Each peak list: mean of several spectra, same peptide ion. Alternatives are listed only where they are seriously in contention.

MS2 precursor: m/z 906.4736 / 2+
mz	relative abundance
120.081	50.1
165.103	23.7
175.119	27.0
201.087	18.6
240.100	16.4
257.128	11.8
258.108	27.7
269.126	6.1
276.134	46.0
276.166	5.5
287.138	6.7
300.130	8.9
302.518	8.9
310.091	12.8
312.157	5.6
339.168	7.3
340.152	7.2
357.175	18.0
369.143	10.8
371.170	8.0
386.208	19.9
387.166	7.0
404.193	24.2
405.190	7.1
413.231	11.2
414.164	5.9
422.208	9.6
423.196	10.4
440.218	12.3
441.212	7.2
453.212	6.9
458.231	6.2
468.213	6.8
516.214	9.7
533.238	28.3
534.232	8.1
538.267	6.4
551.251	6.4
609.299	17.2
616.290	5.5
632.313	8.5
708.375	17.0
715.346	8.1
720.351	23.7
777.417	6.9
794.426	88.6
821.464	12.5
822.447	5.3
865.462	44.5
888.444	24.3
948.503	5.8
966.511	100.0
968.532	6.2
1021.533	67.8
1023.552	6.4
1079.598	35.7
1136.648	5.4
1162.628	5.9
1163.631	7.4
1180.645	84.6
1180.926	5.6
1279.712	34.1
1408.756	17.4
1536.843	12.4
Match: FQQEVTITAPNGLHTR - 99%
Elemental formula: C79H126N24O25; Monoisotopic mass: 1810.9326 Da; Intensity explained: 64%; Bonds covered: 10 of 15; From protein: Phosphocarrier protein HPr (ptsH, P0AA04); Protein's organism: Escherichia coli; Order taken from the database: F1-Q2, P10-H14
Assigned peaks: y9 = 966.511; y7 = 794.426; y11 = 1180.645; imm. F = 120.081; b2 = 276.134; y8 = 865.462; y10 = 1079.598; y12 = 1279.712; b4 = 533.238; int QE = 258.108; y1 = 175.119; b3 = 404.193; int QEV = 357.175; y13 = 1408.756; int QE-H2O = 240.100; int QQ = 257.128; b4-NH3 = 516.214; int NGLH = 422.208; b6-H2O = 715.346; b4 isotope = 534.232; y11-H2O isotope = 1163.631; int QEV-H2O = 339.168; b3 isotope = 405.190; b3-NH3 = 387.166; int QEVT = 458.231; int PNG = 269.126; y11-H2O = 1162.628; y9-H2O = 948.503; y2 = 276.166

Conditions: The material is from Escherichia coli. The experiment used HCD for fragmentation.